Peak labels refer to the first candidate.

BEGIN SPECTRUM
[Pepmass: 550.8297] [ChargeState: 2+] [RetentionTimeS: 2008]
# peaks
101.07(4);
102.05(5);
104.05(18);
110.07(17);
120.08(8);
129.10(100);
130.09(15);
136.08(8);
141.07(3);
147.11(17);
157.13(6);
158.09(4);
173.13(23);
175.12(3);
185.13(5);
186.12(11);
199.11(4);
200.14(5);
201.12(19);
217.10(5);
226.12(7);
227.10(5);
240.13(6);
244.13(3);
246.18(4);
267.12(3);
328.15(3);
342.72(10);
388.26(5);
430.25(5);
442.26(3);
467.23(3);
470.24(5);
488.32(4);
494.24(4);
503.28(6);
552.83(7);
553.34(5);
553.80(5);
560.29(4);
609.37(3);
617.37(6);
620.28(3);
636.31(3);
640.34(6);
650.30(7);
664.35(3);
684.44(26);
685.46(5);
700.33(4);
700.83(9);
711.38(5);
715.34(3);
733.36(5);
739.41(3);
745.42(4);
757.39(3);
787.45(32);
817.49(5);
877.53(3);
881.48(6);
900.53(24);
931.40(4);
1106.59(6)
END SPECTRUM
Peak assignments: y_1 (175.12), y_4 (488.32), y_6 (684.44), y_6++ (342.72), y_7 (787.45), y_8 (900.53), b_2 (201.12), y_1-NH3 (158.09), y_8-NH3++ (442.26), a_2 (173.13)
Sequences that fit:
* SLICPVVLTR (high)
Mods: none; Calculated mass: 1099.6424 Da; Mass error: +2.3 ppm; Intensity explained: 27%; Bond coverage: 5 of 9; From protein: MotA/TolQ/ExbB proton channel (Amuc_1865, B2UN68); Position in protein: 44-53; Species: Akkermansia muciniphila; Order not shown by the fragments: S1-L2, P5-V6, V7-T9

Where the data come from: Organism of origin: Akkermansia muciniphila ATCC BAA-835. The sample: strain: MucT (ATCC BAA-835); material: cells; medium: basal medium; treatment: vehicle control; time: 21 h. The digest was prepared with trypsin. Peptides were fragmented with HCD and the spectra were recorded on Orbitrap Exploris 480.